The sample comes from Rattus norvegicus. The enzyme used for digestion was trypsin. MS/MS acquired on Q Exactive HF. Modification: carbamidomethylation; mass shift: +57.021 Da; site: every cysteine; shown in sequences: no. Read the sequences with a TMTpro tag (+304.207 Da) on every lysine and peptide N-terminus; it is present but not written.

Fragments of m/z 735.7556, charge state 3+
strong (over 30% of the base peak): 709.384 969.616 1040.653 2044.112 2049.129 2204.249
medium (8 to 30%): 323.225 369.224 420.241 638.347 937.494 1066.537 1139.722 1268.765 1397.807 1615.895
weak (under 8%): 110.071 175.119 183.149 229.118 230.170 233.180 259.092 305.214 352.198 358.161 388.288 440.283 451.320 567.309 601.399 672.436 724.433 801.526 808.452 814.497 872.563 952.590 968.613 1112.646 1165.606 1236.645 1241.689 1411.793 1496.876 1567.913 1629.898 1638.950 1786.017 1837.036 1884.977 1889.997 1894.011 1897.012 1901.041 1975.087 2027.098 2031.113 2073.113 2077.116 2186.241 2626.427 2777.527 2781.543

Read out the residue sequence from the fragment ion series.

The 3+ precursor ion, m/z 735.7556, has neutral mass 2204.245 Da.

y-ion series, C-terminus onward, starting at 19.018 (water plus a proton):
y1 175.119: +156.101 = R
y3 369.224: +194.105 = tentatively P + P
y4 801.526: +432.302 = K(+304.21)
y5 872.563: +71.037 = A
y6 969.616: +97.053 = P
y7 1040.653: +71.037 = A
y8 1139.722: +99.069 = V
y9 1268.765: +129.043 = E
y10 1397.807: +129.042 = E
y11 1496.876: +99.069 = V
y12 1567.913: +71.037 = A
y13 1638.950: +71.037 = A
y14 1786.017: +147.067 = F
Beyond the last y ion, up to the whole peptide (MH+): 419.24 = D with the terminal +304.21

The b series is read from the N-terminus and starts from a proton (1.007):
b1 420.241: +419.234 = D with the terminal +304.21
b2 567.309: +147.068 = F
b3 638.347: +71.038 = A
b4 709.384: +71.037 = A
b5 808.452: +99.068 = V
b6 937.494: +129.042 = E
b7 1066.537: +129.043 = E
b8 1165.606: +99.069 = V
b9 1236.645: +71.039 = A
b? 1837.036: +600.391 = an unresolved gap
Gap from the last b ion to MH+ - H2O: 350.21 = an unresolved gap

Partial sequence: DFAAVEEVAPAK[194.105 Da]R.

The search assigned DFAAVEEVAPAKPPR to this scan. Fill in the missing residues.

- PP: calculated 194.106, observed 194.105
Calculated mass 2204.245 Da; observed 2204.245 Da.

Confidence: 0.99
Fragment assignments: 969.62 -> y6+; 709.38 -> b4+; 1040.65 -> y7+; 1066.54 -> b7+; 1397.81 -> y10+; 1139.72 -> y8+; 937.49 -> b6+; 638.35 -> b3+; 369.22 -> y3+; 1268.77 -> y9+; 420.24 -> b1+; 1236.65 -> b9+; 808.45 -> b5+; 601.40 -> internal-PAK; 1496.88 -> y11+; 1165.61 -> b8+; 1786.02 -> y14+; 567.31 -> b2+; 305.21 -> cleaved tag; 1837.04 -> b12+; 1567.91 -> y12+; 952.59 -> y6-NH3+; 352.20 -> y3-NH3+; 1638.95 -> y13+; 259.09 -> internal-EE; 175.12 -> y1+; 872.56 -> y5+; 672.44 -> internal-APAK; 229.12 -> internal-VE; 801.53 -> y4+; 358.16 -> internal-VEE